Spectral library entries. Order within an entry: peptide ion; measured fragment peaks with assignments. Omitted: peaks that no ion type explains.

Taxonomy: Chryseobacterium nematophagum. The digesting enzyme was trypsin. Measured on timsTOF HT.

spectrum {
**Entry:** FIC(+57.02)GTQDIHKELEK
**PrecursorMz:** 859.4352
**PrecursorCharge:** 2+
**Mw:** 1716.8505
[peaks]
261.165 [10] <b2>
389.236 [16] <y3>
421.191 [18] <b3>
518.278 [39] <y4>
646.380 [45] <y5>
665.319 [17] <b11++>
720.854 [34] <y12-NH3++>
783.445 [47] <y6>
785.912 [15] <y13++>
786.380 [36] <b13++>
822.340 [30] <b7>
896.520 [45] <y7>
1011.539 [14] <y8>
1122.589 [11] <y9-NH3>
1240.652 [23] <y10>
1297.664 [19] <y11>
1440.671 [25] <y12-NH3>
1457.709 [254] <y12>
1571.777 [59] <b13>
1717.860 [1000] <precursor>
}
Certainty: 99%

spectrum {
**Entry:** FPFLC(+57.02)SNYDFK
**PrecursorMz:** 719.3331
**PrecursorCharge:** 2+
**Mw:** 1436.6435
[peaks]
294.184 [70] <y2>
392.191 [69] <b3>
409.213 [43] <y3>
505.285 [85] <b4>
686.310 [51] <y5>
773.339 [45] <y6>
933.378 [340] <y7>
1029.458 [46] <b8>
1046.461 [178] <y8>
1144.477 [66] <b9>
1193.539 [276] <y9>
1272.597 [54] <y10-H2O>
1290.581 [1000] <y10>
1437.654 [898] <precursor>
}
Certainty: 99%